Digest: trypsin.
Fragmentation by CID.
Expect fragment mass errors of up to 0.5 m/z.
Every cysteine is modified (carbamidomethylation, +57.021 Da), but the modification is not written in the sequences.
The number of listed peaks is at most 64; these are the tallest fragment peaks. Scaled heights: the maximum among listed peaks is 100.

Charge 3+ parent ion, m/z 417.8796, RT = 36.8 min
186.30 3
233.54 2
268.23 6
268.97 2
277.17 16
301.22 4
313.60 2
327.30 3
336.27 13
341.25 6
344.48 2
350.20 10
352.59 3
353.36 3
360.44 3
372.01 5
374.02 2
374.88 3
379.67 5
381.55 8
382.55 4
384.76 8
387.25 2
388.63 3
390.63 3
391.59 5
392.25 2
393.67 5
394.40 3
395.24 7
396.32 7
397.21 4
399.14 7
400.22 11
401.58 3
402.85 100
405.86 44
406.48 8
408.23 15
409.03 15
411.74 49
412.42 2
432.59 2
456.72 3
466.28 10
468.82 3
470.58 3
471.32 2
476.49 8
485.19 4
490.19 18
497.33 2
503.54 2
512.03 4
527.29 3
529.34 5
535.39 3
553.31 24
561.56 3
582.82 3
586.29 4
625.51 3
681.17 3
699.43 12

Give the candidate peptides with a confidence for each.
GKDIDGLSATM(ox)K (0.98)

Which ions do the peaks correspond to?
277.17 → y2-17 or y5(2+)
301.22 → b3
350.20 → b7(2+)
395.24 → y3
466.28 → y4
476.49 → y9(2+)
529.34 → b5
553.31 → y5
586.29 → b6
699.43 → b7

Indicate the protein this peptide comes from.
Mitochondrial potassium channel (Ccdc51, Q3URS9, Mus musculus), residues 288 to 299.

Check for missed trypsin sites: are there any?
Missed cleavage count: 1; located after K2.

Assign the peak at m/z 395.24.
m/z 395.24 represents y3, namely the last 3 residues (TMK), charge 1+.